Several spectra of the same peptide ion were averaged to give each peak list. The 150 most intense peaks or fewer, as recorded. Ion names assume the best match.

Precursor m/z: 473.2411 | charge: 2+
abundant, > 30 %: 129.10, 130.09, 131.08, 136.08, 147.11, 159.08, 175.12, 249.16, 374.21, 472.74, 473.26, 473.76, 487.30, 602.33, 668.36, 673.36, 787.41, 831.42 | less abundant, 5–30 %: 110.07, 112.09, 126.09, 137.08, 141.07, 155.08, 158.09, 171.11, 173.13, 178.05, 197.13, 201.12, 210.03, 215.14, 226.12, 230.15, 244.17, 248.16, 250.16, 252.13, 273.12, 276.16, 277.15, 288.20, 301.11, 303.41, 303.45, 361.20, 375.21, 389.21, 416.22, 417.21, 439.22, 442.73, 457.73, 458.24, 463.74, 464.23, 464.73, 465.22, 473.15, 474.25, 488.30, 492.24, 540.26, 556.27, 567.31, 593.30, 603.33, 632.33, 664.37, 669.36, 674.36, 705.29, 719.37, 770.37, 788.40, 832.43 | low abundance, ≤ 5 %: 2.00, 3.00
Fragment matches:
- imm. R-NH3, 112.09
- a2, 131.08
- b2-H2O, 141.07
- y1-NH3, 158.09
- b2, 159.08
- y1, 175.12
- b3, 273.12
- int. NAD, 301.11
- y4, 374.21
- parent-H2O++, 464.23
- parent-NH3++, 464.73
- parent-NH3++ 13C, 465.22
- y5, 487.30
- y5 13C, 488.30
- y6, 602.33
- y6 13C, 603.33
- y7, 673.36
- y7 13C, 674.36
- y8-NH3, 770.37
- y8, 787.41
- y8 13C, 788.40
Putative IDs: {"SANADIGAAR": "almost certain"}
Modifications: none
Chemical formula: C37H64N14O15
Calculated mass: 944.4676 Da
Bonds covered: 6 of 9
Stretches of unproven order: S1-A2, G7-A9

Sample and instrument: The material is from Escherichia coli. Fragmentation mode: HCD.